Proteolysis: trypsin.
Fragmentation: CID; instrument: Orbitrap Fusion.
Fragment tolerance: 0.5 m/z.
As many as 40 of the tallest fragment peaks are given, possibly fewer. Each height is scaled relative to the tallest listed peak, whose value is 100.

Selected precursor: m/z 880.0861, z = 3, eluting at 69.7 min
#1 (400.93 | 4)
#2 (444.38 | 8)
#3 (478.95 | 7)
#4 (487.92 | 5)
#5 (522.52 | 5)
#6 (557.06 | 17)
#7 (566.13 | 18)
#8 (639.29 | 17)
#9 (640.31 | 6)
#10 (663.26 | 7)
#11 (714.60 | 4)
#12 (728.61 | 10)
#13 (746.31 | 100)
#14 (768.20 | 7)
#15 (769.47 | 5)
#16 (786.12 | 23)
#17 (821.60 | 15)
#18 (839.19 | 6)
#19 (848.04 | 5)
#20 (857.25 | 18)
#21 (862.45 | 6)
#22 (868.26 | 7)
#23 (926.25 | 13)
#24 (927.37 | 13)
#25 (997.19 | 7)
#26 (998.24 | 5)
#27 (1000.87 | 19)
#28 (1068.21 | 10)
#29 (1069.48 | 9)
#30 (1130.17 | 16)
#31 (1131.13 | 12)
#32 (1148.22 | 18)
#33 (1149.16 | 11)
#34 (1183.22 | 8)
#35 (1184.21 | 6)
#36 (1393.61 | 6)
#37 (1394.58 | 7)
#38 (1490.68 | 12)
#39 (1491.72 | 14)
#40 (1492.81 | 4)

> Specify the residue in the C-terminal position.
Arginine (R)

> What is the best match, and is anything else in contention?
(tmt)-TATC(cam)HSSSSPPIDAASAEPYGFR
Estimated probability: 0.99

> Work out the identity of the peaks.
444.38 = b6^2; 639.29 = y5; 640.31 = y5 iso1; 663.26 = b4; 728.61 = b12^2; 746.31 = y14^2 or y21^3; 768.20 = y6; 786.12 = b13^2; 821.60 = b14^2; 839.19 = y7; 857.25 = b15^2; 926.25 = y8; 927.37 = b17-H2O^2 or b17-NH3^2; 997.19 = y9; 998.24 = y9 iso1; 1000.87 = b18^2; 1068.21 = y10 or y20^2; 1130.17 = b20^2 or b9-H2O; 1148.22 = b9; 1149.16 = b9 iso1; 1183.22 = y11; 1184.21 = y11 iso1; 1393.61 = y13; 1490.68 = y14